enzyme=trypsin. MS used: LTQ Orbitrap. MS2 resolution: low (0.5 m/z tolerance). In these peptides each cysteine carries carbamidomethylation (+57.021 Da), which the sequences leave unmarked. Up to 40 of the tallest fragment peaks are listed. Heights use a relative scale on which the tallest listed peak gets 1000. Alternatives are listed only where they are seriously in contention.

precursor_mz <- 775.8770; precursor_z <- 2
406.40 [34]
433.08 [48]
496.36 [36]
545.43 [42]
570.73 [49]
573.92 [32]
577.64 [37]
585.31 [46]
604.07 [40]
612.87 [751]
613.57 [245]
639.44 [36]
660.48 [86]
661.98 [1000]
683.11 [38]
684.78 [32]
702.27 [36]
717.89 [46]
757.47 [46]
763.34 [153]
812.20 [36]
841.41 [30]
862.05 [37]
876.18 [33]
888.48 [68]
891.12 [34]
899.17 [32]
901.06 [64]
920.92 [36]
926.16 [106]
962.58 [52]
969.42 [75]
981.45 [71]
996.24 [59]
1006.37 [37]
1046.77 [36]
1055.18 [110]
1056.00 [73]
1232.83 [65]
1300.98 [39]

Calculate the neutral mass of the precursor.
Neutral mass = 2 × (m/z − 1.00728) = 1549.739 Da.

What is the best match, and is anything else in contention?
LDPGIS(ph)LDDILSGR
Estimated confidence: almost certain

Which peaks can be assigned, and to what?
661.98 is y12++ | 612.87 is y12-H3PO4++ | 613.57 is y11++ | 1055.18 is y9+ | 660.48 is y6+ | 1056.00 is y9+ M+1 | 888.48 is y8+ | 757.47 is y7-H2O+ | 545.43 is y5+ | 1006.37 is b9+ | 496.36 is b5+

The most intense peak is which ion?
The ion at m/z 661.98 is y12++, corresponding to the last 12 residues (PGISLDDILSGR), charge 2+.

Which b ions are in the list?
b5 and b9.

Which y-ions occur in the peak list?
y5, y6, y8, y9, y11 and y12.

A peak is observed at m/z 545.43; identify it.
Peak at m/z 545.43, assigned y5+: the last 5 residues (ILSGR), charge 1+.